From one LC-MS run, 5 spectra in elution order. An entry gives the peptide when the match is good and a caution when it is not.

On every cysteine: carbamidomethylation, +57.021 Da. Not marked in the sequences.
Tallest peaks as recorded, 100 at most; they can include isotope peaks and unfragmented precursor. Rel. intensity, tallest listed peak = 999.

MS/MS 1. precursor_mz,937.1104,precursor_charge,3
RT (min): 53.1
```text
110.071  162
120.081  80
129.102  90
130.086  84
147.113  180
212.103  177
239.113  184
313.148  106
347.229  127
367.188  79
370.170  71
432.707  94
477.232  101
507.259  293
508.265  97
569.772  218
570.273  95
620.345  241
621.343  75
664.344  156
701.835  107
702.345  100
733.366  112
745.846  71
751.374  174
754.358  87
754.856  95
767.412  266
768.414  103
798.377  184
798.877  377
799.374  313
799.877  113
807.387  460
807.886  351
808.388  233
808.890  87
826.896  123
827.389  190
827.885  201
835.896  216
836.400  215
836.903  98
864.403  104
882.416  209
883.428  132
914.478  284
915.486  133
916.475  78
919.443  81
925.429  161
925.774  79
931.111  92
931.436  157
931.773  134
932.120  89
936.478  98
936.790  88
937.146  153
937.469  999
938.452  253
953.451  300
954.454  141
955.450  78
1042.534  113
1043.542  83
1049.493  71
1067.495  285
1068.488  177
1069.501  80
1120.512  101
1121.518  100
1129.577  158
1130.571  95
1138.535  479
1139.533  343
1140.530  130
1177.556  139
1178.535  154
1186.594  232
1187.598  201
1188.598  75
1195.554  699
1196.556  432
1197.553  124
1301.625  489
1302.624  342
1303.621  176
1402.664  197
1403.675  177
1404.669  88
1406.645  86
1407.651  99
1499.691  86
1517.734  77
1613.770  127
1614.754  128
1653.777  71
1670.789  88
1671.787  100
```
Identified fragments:
110.07	Imm-H
120.08	Imm-F
129.10	y1-H2O
130.09	y1-NH3
147.11	y1
212.10	PN internal
239.11	b2
347.23	y3
367.19	b8-H2O++
370.17	GPNT internal
432.71	b9-H2O++
477.23	b10++
507.26	y4
508.27	y4 13C
569.77	b12++
570.27	b12++ 13C
620.35	y5
621.34	y5 13C
664.34	b7
701.84	y12++
733.37	b8-H2O
745.85	b16-NH3++
751.37	b8
754.36	b16++
754.86	b16++ 13C
767.41	y6
768.41	y6 13C
798.38	y14-H2O++
798.88	y14-NH3++
799.37	y14-NH3++ 13C
799.88	y14-NH3++ 13C2
807.39	y14++
807.89	y14++ 13C
808.39	y14++ 13C2
808.89	y14++ 13C3
826.90	y15-H2O++
827.39	y15-NH3++
827.89	y15-NH3++ 13C
835.90	y15++
836.40	y15++ 13C
836.90	y15++ 13C2
864.40	b9-H2O
882.42	b9
914.48	y7
915.49	y7 13C
919.44	y17-H2O++
931.11	precursor-NH3+++
953.45	b10
954.45	b10 13C
955.45	b10 13C2
1042.53	y8
1043.54	y8 13C
1049.49	b11-H2O
1067.50	b11
1120.51	b12-H2O
1121.52	b12-H2O 13C
1129.58	y9
1130.57	y9 13C
1138.54	b12
1139.53	b12 13C
1140.53	b12 13C2
1177.56	b13-H2O
1178.54	b13-NH3
1186.59	y10
1187.60	y10 13C
1188.60	y10 13C2
1195.55	b13
1196.56	b13 13C
1197.55	b13 13C2
1301.63	y11
1302.62	y11 13C
1303.62	y11 13C2
1402.66	y12
1403.68	y12 13C
1404.67	y12 13C2
1406.65	b15
1407.65	b15 13C
1499.69	y13-NH3
1613.77	y14
1653.78	y15-NH3
1670.79	y15
1671.79	y15 13C
Interpretation: HTGPGTLSMANAGPNTN[Deamidated]GSQFFLCTVK with an M+1 precursor
Assignment confidence: strong, 90%

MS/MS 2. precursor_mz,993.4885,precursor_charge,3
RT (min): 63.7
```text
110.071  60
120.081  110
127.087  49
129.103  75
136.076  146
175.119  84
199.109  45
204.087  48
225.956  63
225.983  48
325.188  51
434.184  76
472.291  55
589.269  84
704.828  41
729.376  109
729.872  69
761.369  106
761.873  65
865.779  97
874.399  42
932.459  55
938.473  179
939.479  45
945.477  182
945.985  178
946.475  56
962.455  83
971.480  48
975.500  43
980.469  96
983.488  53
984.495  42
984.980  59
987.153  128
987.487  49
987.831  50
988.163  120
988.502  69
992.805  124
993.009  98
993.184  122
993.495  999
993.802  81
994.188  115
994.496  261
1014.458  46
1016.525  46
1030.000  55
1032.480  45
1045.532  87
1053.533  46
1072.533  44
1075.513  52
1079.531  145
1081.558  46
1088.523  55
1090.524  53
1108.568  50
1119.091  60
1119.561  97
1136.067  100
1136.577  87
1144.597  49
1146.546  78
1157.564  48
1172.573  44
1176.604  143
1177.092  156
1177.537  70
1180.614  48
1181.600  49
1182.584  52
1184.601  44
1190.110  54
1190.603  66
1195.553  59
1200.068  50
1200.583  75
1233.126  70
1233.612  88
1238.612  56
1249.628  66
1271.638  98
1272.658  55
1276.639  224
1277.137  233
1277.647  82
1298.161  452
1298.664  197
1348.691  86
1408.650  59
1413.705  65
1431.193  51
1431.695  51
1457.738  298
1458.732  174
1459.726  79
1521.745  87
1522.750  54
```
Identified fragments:
110.07	Imm-H
136.08	Imm-Y
175.12	y1
325.19	NIP internal
434.18	b4
472.29	y4
589.27	b11-H2O++
704.83	b13++
729.38	y13++
729.87	y13++ 13C
761.37	b14++
761.87	b14++ 13C
874.40	b8
962.46	y8
993.50	precursor+++
1014.46	b10-H2O
1032.48	b10
1075.51	y9
1108.57	y20-H2O++
1146.55	y10
1177.54	b11-H2O
1195.55	b11
1408.65	b13
1457.74	y13
1458.73	y13 13C
1459.73	y13 13C2
1521.75	b14
1522.75	b14 13C
Interpretation: AD[Dehydrated]HQPLTEASYVNIPTIALCNTDSPLR
Assignment confidence: very weak, 30%

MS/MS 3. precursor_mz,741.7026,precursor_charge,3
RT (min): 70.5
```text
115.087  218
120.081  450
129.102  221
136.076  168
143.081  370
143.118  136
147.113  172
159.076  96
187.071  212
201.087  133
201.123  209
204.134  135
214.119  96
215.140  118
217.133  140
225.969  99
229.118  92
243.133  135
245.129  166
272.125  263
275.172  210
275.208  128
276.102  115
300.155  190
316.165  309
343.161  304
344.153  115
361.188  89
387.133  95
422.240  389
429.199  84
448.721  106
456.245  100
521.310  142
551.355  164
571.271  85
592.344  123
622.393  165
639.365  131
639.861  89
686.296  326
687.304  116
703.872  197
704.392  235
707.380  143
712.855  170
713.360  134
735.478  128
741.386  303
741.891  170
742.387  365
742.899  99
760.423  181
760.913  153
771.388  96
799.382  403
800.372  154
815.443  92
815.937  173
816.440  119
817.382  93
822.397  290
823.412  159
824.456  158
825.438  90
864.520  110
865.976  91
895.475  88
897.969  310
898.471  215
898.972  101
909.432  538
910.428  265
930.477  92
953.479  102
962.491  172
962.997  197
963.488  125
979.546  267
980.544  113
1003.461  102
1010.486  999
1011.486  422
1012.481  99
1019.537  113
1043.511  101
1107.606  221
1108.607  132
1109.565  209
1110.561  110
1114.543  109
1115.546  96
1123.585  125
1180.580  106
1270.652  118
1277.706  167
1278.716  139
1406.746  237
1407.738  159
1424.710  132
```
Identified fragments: -
Interpretation: no confident match

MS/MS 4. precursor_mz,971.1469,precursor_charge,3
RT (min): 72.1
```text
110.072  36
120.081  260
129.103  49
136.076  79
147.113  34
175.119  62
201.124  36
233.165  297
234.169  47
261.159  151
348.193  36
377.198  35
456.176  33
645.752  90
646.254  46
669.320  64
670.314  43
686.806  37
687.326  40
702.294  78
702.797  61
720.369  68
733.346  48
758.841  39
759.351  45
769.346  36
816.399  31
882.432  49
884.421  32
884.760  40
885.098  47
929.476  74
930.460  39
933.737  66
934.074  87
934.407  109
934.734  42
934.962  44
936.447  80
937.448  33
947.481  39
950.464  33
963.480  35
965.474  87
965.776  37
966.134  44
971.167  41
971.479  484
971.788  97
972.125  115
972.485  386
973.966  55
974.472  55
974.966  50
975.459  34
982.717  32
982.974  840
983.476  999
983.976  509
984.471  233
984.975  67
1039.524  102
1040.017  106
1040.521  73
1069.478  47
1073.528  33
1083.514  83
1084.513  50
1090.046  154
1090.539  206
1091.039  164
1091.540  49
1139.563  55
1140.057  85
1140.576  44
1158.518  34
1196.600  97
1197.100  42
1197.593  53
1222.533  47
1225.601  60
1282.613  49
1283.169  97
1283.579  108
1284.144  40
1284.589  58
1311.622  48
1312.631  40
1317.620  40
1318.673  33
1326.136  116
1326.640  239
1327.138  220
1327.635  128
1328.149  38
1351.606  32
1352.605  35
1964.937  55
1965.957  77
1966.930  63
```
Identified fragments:
120.08	Imm-F
175.12	y1
201.12	LS internal
233.17	a2
234.17	a2 13C
261.16	b2
348.19	b3
377.20	y3
720.37	y6
733.35	b7
816.40	b8-H2O
884.42	y24+++
884.76	y24+++ 13C
885.10	y24+++ 13C2
929.48	b9-H2O
930.46	b9-NH3
936.45	y8
937.45	y8 13C
947.48	b9
965.47	precursor-NH3+++
973.97	y17-H2O++
974.47	y17-H2O++ 13C
974.97	y17-H2O++ 13C2
975.46	y17-H2O++ 13C3
982.97	y17++
983.48	y17++ 13C
983.98	y17++ 13C2
984.47	y17++ 13C3
1039.52	y18++
1040.02	y18++ 13C
1040.52	y18++ 13C2
1083.51	y9
1084.51	y9 13C
1090.05	y19++
1090.54	y19++ 13C
1091.04	y19++ 13C2
1091.54	y19++ 13C3
1139.56	y20++
1140.06	y20++ 13C
1196.60	y10
1197.59	y10 13C
1282.61	y23++
1311.62	y11
1312.63	y11 13C
1317.62	y24-NH3++
1326.14	y24++
1326.64	y24++ 13C
1327.14	y24++ 13C2
1327.64	y24++ 13C3
1964.94	y17
Interpretation: FLSN[Deamidated]GNVTIPGQQDKDLFSETLEAMR
Assignment confidence: weak, 50%
Other candidates: FLSNGN[Deamidated]VTIPGQQDKDLFSETLEAMR, weak, 40%

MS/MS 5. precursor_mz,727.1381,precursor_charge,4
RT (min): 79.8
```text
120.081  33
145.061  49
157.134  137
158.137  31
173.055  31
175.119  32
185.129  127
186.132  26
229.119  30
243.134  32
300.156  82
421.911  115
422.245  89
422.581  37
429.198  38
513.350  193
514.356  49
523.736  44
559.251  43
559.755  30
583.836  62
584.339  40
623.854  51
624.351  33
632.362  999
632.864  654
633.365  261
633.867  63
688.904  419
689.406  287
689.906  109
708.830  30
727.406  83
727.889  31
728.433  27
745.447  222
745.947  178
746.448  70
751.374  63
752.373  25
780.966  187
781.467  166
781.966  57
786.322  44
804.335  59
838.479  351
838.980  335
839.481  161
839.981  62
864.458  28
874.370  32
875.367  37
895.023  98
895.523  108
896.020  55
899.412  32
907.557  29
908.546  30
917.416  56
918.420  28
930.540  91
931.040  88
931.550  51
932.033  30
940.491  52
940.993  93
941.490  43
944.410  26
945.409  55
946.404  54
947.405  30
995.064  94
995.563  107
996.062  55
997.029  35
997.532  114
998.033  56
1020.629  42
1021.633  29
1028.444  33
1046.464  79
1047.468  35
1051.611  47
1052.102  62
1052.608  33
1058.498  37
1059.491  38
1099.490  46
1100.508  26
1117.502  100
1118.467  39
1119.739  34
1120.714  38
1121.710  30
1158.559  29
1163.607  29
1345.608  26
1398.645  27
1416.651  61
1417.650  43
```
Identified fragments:
145.06	a2
157.13	AL-CO internal
158.14	AL-CO internal 13C
173.06	b2
175.12	y1
185.13	AL internal
186.13	AL internal 13C
229.12	LD internal
243.13	LE internal
300.16	ALD internal
421.91	y11+++
422.25	y11+++ 13C
422.58	y11+++ 13C2
429.20	EALD internal
513.35	y4
514.36	y4 13C
583.84	y10++
584.34	y10++ 13C
623.85	y11-NH3++
624.35	y11-NH3++ 13C
632.36	y11++
632.86	y11++ 13C
633.37	y11++ 13C2
633.87	y11++ 13C3
688.90	y12++
689.41	y12++ 13C
689.91	y12++ 13C2
745.45	y13++
745.95	y13++ 13C
746.45	y13++ 13C2
780.97	y14++
781.47	y14++ 13C
781.97	y14++ 13C2
786.32	b9-H2O
804.34	b9
838.48	y15++
838.98	y15++ 13C
839.48	y15++ 13C2
839.98	y15++ 13C3
895.02	y16++
895.52	y16++ 13C
896.02	y16++ 13C2
899.41	b10-H2O
917.42	b10
918.42	b10 13C
930.54	y17++
931.04	y17++ 13C
931.55	y17++ 13C2
995.06	y18++
995.56	y18++ 13C
996.06	y18++ 13C2
1046.46	b11
1047.47	b11 13C
1051.61	y19++
1099.49	b12-H2O
1117.50	b12
1345.61	b14
1398.65	b15-H2O
1416.65	b15
1417.65	b15 13C
Interpretation: DGN[Deamidated]GSGTTLLEALDAILPPSRPTDKPLR
Assignment confidence: strong, 95%

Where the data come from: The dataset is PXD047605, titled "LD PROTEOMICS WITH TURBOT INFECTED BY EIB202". Sample species: Scophthalmus maximus. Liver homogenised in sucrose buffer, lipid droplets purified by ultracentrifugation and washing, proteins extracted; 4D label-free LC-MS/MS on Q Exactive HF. The peptides come from proteins digested with trypsin. Mass spectrometer: Q Exactive HF. Fragmentation method: HCD.